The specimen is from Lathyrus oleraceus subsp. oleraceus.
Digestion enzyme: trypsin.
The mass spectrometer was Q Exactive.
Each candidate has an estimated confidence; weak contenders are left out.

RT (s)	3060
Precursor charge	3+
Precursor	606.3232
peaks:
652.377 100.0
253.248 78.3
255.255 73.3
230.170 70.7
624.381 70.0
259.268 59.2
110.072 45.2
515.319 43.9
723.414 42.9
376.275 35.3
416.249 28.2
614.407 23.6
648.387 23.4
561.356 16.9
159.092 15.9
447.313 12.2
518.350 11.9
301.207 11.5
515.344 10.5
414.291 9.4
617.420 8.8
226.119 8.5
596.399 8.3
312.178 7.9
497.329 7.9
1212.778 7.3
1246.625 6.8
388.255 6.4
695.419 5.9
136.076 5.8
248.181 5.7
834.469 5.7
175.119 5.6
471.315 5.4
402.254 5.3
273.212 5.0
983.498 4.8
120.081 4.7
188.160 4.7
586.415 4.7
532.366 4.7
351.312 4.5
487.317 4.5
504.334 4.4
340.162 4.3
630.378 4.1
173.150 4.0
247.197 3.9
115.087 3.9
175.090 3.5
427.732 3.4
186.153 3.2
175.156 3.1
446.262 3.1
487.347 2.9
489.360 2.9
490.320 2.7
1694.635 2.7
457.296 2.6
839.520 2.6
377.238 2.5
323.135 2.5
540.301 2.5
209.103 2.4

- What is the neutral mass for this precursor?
  It comes to 1815.948 Da, via (m/z − 1.00728) × 3.

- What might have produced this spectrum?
  [+229.1629]-WVHAMEWSGQK[+229.1629] (very strong)

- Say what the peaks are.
  * 110.072 = imm. H
* 159.092 = imm. W
* 209.103 = int HA
* 230.170 = tag ion
* 376.275 = y1
* 388.255 = a1
* 416.249 = b1
* 427.732 = b5 2+
* 504.334 = y2
* 515.319 = b2
* 561.356 = y3
* 624.381 = a3
* 630.378 = y4-H2O
* 648.387 = y4
* 652.377 = b3
* 695.419 = a4
* 723.414 = b4
* 834.469 = y5
* 983.498 = b6